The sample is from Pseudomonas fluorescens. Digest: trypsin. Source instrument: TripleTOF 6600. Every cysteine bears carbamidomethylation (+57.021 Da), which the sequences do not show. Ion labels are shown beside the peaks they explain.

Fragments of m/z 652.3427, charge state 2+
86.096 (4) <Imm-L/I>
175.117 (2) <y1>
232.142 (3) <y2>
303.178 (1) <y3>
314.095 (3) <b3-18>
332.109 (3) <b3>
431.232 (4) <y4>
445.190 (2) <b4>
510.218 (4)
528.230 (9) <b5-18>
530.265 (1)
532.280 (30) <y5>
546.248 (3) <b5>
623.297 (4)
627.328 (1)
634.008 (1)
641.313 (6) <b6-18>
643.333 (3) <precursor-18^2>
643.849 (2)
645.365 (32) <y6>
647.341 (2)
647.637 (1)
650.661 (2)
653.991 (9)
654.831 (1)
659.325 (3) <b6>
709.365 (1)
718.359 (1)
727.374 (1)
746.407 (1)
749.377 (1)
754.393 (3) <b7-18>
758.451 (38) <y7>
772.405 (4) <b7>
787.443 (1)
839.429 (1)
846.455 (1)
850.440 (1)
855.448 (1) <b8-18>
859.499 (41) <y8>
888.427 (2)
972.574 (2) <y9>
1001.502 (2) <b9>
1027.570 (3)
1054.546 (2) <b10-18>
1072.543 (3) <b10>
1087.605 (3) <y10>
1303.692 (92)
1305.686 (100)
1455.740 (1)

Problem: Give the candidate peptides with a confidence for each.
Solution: ESDLTLLTQAGR (prob. 99%)